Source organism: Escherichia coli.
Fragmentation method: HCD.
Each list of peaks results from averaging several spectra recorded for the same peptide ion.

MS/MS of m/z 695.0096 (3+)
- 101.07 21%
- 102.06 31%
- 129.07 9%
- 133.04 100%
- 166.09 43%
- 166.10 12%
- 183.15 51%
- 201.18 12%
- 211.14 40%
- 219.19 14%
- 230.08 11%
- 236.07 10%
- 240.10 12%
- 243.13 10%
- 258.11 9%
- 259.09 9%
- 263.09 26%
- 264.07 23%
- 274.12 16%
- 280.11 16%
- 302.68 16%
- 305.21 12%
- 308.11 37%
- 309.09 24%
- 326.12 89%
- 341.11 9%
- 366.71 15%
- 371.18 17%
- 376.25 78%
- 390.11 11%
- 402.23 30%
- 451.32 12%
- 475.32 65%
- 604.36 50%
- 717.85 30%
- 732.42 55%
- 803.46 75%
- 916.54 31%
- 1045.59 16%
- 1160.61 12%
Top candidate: [+304.2054]-AVEQALEDNC[+57.0215]PLIC[+57.0215]F, very strong, 99%
Intensity explained: 77% | Protein match: Acetyl-coenzyme A carboxylase carboxyl transferase subunit beta (accD, P0A9Q5) | Residues: 145-159 | Taxon: Escherichia coli
Assigned peaks: 101.07 = imm. Q, 102.06 = imm. E, 133.04 = imm. C(cam), 166.09 = y_1, 183.15 = PL-CO internal, 211.14 = PL internal, 230.08 = DN internal, 240.10 = EQ-H2O internal, 243.13 = LE internal, 258.11 = EQ internal, 274.12 = IC[+57.0215] internal, 305.21 = tag ion, 308.11 = y_2-H2O, 326.12 = y_2, 371.18 = C[+57.0215]PL internal, 376.25 = b_1, 390.11 = DNC[+57.0215] internal, 475.32 = b_2, 604.36 = b_3, 732.42 = b_4, 803.46 = b_5, 916.54 = b_6, 1045.59 = b_7, 1160.61 = b_8